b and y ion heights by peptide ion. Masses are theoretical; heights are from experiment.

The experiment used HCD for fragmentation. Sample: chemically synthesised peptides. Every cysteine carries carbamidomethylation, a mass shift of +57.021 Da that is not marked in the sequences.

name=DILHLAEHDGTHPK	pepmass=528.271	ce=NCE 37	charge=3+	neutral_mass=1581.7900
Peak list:
m/z 147.113 | int 25 | ann y1; m/z 229.118 | int 38 | ann b2; m/z 244.166 | int 100 | ann y2; m/z 381.224 | int 5 | ann y3; m/z 396.193 | int 15 | ann y7 2+; m/z 460.715 | int 3 | ann y8 2+; m/z 465.246 | int 3 | ann b8 2+; m/z 479.261 | int 28 | ann b4; m/z 496.233 | int 13 | ann y9 2+; m/z 522.759 | int 3 | ann b9 2+;
m/z 539.294 | int 30 | ann y5; m/z 552.775 | int 20 | ann y10 2+; m/z 592.345 | int 13 | ann b5; m/z 621.305 | int 20 | ann y11 2+; m/z 654.321 | int 25 | ann y6; m/z 663.382 | int 10 | ann b6; m/z 677.847 | int 5 | ann y12 2+; m/z 791.379 | int 10 | ann y7; m/z 792.425 | int 5 | ann b7; m/z 920.422 | int 5 | ann y8;
m/z 991.459 | int 28 | ann y9; m/z 1104.543 | int 15 | ann y10
$$$$

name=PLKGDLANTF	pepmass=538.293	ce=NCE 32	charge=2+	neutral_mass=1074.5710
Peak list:
m/z 166.086 | int 94 | ann y1; m/z 211.144 | int 30 | ann b2; m/z 256.147 | int 2 | ann b5 2+; m/z 267.134 | int 100 | ann y2; m/z 312.689 | int 3 | ann b6 2+; m/z 339.239 | int 21 | ann b3; m/z 348.208 | int 9 | ann b7 2+; m/z 381.177 | int 4 | ann y3; m/z 396.261 | int 3 | ann b4; m/z 405.229 | int 19 | ann b8 2+;
m/z 455.753 | int 18 | ann b9 2+; m/z 511.287 | int 28 | ann b5; m/z 565.298 | int 1 | ann y5; m/z 624.372 | int 33 | ann b6; m/z 695.409 | int 70 | ann b7; m/z 809.452 | int 68 | ann b8; m/z 865.441 | int 14 | ann y8; m/z 910.499 | int 15 | ann b9; m/z 978.525 | int 7 | ann y9
$$$$

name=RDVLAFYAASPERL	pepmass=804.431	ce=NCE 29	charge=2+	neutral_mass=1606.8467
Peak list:
m/z 272.135 | int 100 | ann b2; m/z 288.203 | int 100 | ann y2; m/z 738.883 | int 100 | ann b13 2+; m/z 1094.563 | int 100 | ann b10
$$$$